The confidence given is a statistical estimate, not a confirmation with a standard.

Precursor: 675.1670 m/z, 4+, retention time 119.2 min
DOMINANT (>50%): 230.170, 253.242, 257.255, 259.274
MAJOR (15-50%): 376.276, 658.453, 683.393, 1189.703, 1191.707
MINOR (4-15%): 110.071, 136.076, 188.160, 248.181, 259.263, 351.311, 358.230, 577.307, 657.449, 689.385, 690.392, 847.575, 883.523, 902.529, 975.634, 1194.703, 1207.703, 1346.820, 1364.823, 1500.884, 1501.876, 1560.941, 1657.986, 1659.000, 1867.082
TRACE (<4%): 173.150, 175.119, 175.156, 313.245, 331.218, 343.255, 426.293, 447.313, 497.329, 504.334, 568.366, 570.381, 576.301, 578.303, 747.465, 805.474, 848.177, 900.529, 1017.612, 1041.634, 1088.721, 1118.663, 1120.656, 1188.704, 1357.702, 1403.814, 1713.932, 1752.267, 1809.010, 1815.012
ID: (tmt)-PVAADK(tmt)PPVFELQNK(tmt)K(tmt) - strong, 90%
Mods: a TMT 6/10/11-plex tag on the N-terminus, a TMT 6/10/11-plex tag on K6, a TMT 6/10/11-plex tag on K15 and a TMT 6/10/11-plex tag on K16
Chemical formula: C114[13C]16H213N25[15N]4O31
Theoretical neutral mass: 2696.6400 Da
Cleavages seen: 11 of 15
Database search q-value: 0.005
Source protein: Adenylyl cyclase-associated protein (MGAL_10B040903, A0A8B6D2D4)
Neutral mass: 2696.639 Da
Annotated peaks: {"230.170": "tag ion", "683.393": "b5", "376.276": "y1", "1346.820": "y7-H2O", "847.575": "y3", "1560.941": "y9", "1364.823": "y7", "1659.000": "y10 M+1", "1657.986": "y10", "975.634": "y4", "497.329": "b3", "1088.721": "y5", "568.366": "b4", "426.293": "b2", "805.474": "b11++"}

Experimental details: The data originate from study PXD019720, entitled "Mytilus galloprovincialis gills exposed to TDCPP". Source organism: Mytilus galloprovincialis. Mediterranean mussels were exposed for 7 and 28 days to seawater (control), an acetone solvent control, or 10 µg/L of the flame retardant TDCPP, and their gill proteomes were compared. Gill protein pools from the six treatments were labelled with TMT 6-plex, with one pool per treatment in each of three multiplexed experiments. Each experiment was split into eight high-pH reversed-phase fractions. Proteolytic enzyme: trypsin. The instrument in this experiment was LTQ Orbitrap Elite.